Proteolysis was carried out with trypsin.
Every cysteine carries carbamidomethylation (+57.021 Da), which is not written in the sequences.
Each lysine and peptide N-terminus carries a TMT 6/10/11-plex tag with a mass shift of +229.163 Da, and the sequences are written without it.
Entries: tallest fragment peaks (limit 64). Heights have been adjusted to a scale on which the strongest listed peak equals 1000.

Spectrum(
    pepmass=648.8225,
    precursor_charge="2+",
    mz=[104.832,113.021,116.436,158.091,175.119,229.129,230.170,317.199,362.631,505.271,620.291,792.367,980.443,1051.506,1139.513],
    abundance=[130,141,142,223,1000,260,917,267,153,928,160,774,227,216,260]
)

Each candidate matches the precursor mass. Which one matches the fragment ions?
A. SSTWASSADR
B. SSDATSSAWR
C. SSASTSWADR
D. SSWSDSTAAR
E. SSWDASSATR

Result: D, SSWSDSTAAR. b and y ion matches: 4 for A, 3 for B, 3 for C, 6 for D and 3 for E.

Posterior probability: 99%
Annotation:
y1-NH3: 158.091
y1: 175.119
y2-NH3: 229.129
tag ion: 230.170
b1: 317.199
y5: 505.271
y6: 620.291
b5: 792.367
b7: 980.443